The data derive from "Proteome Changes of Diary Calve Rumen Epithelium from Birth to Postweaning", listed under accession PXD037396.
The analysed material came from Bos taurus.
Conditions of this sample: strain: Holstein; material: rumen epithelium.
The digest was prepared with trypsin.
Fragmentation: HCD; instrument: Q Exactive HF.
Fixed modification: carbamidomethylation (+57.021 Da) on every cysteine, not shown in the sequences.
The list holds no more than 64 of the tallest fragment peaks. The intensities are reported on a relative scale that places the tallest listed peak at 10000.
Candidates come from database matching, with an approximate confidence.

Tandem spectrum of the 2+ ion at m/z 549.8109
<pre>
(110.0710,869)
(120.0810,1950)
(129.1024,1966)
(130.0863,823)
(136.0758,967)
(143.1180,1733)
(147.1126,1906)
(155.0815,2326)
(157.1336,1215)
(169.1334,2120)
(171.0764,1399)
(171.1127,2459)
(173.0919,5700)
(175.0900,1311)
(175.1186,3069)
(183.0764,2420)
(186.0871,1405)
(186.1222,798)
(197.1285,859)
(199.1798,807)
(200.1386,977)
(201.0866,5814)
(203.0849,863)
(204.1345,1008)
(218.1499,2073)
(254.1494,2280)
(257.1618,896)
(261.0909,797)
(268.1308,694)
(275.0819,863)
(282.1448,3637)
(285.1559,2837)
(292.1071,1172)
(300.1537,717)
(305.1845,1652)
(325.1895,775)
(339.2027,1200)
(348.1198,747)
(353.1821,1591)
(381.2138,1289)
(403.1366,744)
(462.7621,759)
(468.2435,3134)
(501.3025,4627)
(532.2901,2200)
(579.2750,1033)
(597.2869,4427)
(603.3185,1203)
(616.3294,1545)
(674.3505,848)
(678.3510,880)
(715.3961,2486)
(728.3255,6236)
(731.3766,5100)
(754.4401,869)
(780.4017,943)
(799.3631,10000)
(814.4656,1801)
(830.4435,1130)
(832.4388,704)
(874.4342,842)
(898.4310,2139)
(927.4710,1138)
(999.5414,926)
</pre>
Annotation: 129.1024 is a2, 130.0863 is y1-17, 147.1126 is y1, 186.1222 is y2-18, 204.1345 is y2, 257.1618 is a3, 268.1308 is b3-17, 285.1559 is b3, 300.1537 is y6-17^2, 305.1845 is y3, 462.7621 is y9-18^2, 501.3025 is y5, 616.3294 is y6, 678.3510 is b7-17, 715.3961 is y7, 814.4656 is y8, 999.5414 is y10
Likeliest peptide: VGQVVDPVTGK
Reliability: near certain
Chemical formula: C48H83N13O16 | Calculated monoisotopic mass: 1097.6081 Da | Mass error: -0.8 ppm | Matched intensity: 21% | Precursor neutral mass: 1097.607 Da